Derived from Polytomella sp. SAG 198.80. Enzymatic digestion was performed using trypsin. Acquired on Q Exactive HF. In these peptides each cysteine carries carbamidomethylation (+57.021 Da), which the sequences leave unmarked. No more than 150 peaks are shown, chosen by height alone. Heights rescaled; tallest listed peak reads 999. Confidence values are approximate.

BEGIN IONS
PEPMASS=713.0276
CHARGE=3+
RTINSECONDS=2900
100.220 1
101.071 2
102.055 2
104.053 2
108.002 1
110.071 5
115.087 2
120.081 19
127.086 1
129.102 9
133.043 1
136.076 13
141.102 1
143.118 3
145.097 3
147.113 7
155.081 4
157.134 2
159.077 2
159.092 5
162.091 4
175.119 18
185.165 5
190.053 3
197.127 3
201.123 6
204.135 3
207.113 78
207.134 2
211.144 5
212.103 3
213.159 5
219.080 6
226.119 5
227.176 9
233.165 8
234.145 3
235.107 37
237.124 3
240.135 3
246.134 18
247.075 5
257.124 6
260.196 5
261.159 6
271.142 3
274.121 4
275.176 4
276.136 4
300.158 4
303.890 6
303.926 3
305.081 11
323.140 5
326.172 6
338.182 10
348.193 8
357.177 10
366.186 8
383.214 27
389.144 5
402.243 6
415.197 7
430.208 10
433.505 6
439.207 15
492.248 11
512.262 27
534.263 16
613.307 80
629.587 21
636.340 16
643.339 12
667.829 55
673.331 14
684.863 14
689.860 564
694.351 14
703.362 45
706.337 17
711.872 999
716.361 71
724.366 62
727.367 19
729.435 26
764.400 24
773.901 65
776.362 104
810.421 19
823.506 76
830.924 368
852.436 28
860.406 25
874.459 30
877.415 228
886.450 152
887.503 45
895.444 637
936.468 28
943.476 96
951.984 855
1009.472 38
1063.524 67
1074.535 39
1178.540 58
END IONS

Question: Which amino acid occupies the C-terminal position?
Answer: The residue is arginine (R).

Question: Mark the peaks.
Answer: 102.055 is imm. E | 110.071 is imm. H | 120.081 is imm. F | 136.076 is imm. Y | 175.119 is y1 | 185.165 is internal-VI-CO | 201.123 is internal-VT | 207.113 is a2 | 213.159 is internal-VI | 233.165 is internal-FL-CO | 235.107 is b2 | 261.159 is internal-FL | 348.193 is b3 | 357.177 is internal-LEN | 366.186 is y3-NH3 | 383.214 is y3 | 430.208 is y7-H2O(2+) | 439.207 is y7(2+) | 512.262 is y4 | 613.307 is y5 | 667.829 is y11(2+) | 724.366 is y12(2+) | 773.901 is y13(2+) | 776.362 is y6 | 830.924 is y14(2+) | 877.415 is y7 | 895.444 is y15(2+) | 943.476 is y16-NH3(2+) | 951.984 is y16(2+) | 1063.524 is y9 | 1178.540 is y10

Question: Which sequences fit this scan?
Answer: SFLENVIRDSVTYTEHAR, 99%

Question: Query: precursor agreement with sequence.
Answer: Calculated m/z: 713.0273; error: +0.5 ppm.

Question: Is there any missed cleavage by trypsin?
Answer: Missed cleavage count: 1; located after R8.

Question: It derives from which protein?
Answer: Histone H4 (PPAR00522_LOCUS3105, A0A6U0UCU0, Polytomella parva), residues 61 to 78.

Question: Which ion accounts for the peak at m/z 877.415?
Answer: m/z 877.415 = y7; the last 7 residues (TYTEHAR), charge 1+.